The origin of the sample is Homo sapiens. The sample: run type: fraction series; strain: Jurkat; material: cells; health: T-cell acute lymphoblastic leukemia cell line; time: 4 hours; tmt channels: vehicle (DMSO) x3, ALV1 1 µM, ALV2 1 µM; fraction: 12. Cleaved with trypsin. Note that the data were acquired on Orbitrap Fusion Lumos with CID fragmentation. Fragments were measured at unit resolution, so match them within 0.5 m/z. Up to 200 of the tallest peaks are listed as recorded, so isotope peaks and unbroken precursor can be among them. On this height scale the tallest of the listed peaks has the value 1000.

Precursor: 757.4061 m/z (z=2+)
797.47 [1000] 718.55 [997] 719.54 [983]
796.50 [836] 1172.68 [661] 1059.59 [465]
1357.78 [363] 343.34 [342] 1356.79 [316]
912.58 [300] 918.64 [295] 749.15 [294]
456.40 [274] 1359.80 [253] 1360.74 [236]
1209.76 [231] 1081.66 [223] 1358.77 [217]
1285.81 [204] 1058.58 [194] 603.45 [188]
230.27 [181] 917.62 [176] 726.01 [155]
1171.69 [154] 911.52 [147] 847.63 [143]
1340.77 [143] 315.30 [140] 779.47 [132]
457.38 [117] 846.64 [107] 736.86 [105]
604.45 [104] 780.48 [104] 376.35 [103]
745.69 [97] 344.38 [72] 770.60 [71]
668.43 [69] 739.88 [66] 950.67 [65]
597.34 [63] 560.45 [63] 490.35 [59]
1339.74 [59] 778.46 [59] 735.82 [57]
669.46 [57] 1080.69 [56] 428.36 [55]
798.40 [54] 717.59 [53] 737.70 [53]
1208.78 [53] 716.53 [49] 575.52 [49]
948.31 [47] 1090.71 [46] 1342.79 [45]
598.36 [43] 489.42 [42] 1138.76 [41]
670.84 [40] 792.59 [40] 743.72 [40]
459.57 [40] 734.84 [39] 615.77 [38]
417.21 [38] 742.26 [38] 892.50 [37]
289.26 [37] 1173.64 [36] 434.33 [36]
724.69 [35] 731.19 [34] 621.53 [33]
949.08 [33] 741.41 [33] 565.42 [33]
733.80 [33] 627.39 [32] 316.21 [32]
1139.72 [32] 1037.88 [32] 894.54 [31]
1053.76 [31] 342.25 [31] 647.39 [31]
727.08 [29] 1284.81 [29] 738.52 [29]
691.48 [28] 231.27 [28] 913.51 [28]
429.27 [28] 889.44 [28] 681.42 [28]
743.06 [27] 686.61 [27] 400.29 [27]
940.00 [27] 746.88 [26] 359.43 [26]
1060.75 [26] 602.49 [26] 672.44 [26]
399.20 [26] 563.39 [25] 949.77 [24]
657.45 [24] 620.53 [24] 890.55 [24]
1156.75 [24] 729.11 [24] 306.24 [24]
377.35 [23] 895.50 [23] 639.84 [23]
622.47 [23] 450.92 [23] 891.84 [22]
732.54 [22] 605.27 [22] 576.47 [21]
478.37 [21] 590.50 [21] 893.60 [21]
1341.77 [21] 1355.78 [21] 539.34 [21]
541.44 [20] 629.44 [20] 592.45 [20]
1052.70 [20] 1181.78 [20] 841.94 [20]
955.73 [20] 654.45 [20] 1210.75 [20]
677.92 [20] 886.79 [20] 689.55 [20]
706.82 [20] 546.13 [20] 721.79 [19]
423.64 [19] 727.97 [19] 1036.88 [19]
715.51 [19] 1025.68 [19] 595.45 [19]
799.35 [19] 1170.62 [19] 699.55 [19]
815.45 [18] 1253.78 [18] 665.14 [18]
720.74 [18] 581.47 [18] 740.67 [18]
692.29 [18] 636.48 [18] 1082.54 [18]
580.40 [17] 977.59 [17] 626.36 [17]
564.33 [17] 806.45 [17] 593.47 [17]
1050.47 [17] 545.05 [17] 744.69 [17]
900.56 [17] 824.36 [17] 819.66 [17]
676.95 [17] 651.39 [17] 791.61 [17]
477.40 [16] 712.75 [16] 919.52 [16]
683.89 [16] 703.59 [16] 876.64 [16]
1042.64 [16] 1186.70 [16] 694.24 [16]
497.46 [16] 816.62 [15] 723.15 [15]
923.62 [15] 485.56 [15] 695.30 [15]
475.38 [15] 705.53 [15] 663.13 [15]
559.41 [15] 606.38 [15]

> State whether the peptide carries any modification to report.
Yes, modified as follows: a TMT 6/10/11-plex tag on the N-terminus.

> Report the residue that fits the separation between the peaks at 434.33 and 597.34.
A residue mass of 163.06, that of tyrosine (Y), matches the observed gap of 163.01.

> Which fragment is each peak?
y2 +MR at 306.24 | y3 +Q at 434.33 | y4 +Y at 597.34 | y5 +A at 668.43 | y6 +Q at 796.50 | y7 +D at 911.52 | y8 +F at 1058.58 | y9 +L at 1171.69 | b1 +(tmt)-L at 343.34 | b2 +L at 456.40 | b3 +F at 603.45 | b4 +D at 718.55 | b5 +Q at 846.64 | b6 +A at 917.62 | b7 +Y at 1080.69 | b8 +Q at 1208.78 | b9 +M at 1339.74 | y2-NH3 at 289.26 | y6-NH3 at 779.47 | a1 at 315.30 | a2 at 428.36 | a3 at 575.52 | b2 13C at 457.38

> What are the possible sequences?
1) (tmt)-LLFDQAYQMR | 99%

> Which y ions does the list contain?
y2, y3, y4, y5, y6, y7, y8 and y9.